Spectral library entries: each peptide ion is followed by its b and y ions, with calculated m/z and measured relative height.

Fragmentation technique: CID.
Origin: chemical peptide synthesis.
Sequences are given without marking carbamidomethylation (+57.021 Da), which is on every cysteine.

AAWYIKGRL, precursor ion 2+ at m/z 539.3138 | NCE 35
  288.203 | 20 y2
  329.161 | 200 b3
  345.224 | 320 y3
  375.237 | 130 y6^2
  468.277 | 999 y7^2
  473.319 | 649 y4
  492.224 | 180 b4
  503.795 | 190 y8^2
  586.404 | 549 y5
  605.308 | 80 b5
  749.467 | 450 y6
  935.546 | 70 y7

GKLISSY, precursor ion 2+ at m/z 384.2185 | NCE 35
  182.081 | 190 y1
  186.124 | 80 b2
  269.113 | 70 y2
  299.208 | 30 b3
  355.708 | 10 y6^2
  356.145 | 769 y3
  412.292 | 999 b4
  469.229 | 40 y4
  499.324 | 70 b5
  582.313 | 140 y5
  586.356 | 160 b6

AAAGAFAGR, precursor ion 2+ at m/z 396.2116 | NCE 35
  143.081 | 280 b2
  175.119 | 190 y1
  214.119 | 200 b3
  232.140 | 160 y2
  261.145 | 30 y5^2
  271.140 | 190 b4
  289.656 | 30 y6^2
  303.178 | 370 y3
  325.174 | 779 y7^2
  342.177 | 639 b5
  360.693 | 180 y8^2
  450.246 | 999 y4
  489.246 | 230 b6
  521.283 | 310 y5
  560.283 | 120 b7
  578.305 | 619 y6
  617.304 | 20 b8
  649.342 | 919 y7
  720.379 | 20 y8

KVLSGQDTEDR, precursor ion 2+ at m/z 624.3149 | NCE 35
  175.119 | 20 y1
  228.171 | 60 b2
  290.146 | 160 y2
  341.255 | 100 b3
  410.675 | 60 y7^2
  419.188 | 20 y3
  428.287 | 50 b4
  454.191 | 20 y8^2
  485.308 | 60 b5
  510.733 | 60 y9^2
  520.236 | 410 y4
  560.267 | 60 y10^2
  613.367 | 40 b6
  635.263 | 80 y5
  728.394 | 290 b7
  763.322 | 70 y6
  820.343 | 390 y7
  829.441 | 20 b8
  907.375 | 789 y8
  958.484 | 270 b9
  1020.459 | 999 y9
  1073.511 | 250 b10
  1119.528 | 430 y10

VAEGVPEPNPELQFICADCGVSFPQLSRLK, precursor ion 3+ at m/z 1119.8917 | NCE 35
  456.245 | 30 b5
  1063.530 | 20 y18^2
  1233.119 | 20 y21^2
  1338.667 | 100 y23^2
  1451.715 | 999 y25^2
  1529.760 | 10 y27^2